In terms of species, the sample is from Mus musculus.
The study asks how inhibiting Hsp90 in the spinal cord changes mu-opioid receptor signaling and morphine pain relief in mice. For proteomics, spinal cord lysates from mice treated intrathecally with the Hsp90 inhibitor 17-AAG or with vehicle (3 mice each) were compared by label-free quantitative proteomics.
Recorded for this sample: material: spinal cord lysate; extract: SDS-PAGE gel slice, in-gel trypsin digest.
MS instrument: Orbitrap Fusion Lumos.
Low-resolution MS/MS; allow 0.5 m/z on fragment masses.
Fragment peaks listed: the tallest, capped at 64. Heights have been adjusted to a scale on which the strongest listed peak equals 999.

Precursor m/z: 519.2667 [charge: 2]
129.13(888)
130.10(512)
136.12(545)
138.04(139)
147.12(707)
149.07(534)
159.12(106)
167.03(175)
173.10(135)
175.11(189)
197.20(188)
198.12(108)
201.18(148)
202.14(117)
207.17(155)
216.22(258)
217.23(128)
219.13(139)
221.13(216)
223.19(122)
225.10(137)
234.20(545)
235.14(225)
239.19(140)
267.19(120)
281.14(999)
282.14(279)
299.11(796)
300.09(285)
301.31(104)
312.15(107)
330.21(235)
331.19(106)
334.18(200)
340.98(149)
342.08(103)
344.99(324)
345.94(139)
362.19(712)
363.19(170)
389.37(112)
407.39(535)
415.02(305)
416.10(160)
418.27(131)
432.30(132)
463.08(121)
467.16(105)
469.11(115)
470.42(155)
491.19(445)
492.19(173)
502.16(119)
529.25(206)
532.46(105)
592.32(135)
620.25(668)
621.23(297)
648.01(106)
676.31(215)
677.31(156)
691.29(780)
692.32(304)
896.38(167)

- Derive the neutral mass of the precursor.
  It is 1036.519 Da, since (m/z − 1.00728) × 2 gives that value.

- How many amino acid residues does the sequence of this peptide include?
  9 residues long.

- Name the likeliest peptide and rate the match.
    [Ammonia-loss]-QIHEEALSK: 0.99

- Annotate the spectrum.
  129.13: y1-18, 147.12: y1, 197.20: a2, 207.17: b2-18, 225.10: b2, 234.20: y2, 330.21: y3-17, 334.18: a3, 362.19: b3, 363.19: b3 isotope, 407.39: y7^2+, 418.27: y4, 491.19: b4, 492.19: b4 isotope, 529.25: y5-18, 620.25: b5, 621.23: b5 isotope, 676.31: y6, 691.29: b6, 692.32: b6 isotope